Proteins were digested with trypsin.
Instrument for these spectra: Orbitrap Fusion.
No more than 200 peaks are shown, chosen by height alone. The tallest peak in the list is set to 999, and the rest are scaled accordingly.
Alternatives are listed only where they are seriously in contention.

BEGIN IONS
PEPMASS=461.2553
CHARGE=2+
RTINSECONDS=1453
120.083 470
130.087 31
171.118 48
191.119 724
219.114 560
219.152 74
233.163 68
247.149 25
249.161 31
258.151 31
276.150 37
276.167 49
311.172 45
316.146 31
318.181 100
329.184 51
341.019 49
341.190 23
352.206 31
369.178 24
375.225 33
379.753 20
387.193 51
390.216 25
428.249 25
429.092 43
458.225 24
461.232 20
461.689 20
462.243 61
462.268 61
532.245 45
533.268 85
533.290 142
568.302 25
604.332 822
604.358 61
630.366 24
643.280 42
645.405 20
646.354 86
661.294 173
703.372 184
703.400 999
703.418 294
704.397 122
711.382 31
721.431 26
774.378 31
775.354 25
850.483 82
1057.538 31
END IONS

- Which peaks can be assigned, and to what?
  276.150 is y2, 375.225 is y3, 533.290 is y5, 604.332 is y6, 703.400 is y7, 352.206 is y7²⁺, 850.483 is y8, 219.114 is b2, 318.181 is b3, 646.354 is b7, 130.087 is y1-NH3, 191.119 is a2, 329.184 is internal VAAS, 120.083 is Imm-F

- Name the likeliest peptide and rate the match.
  AFVAASVEK (confidence 99%)

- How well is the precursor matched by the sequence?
  Calculated m/z 461.2556 implies an error of -0.7 ppm.

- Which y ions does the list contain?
  y2, y3, y5, y6, y7 and y8.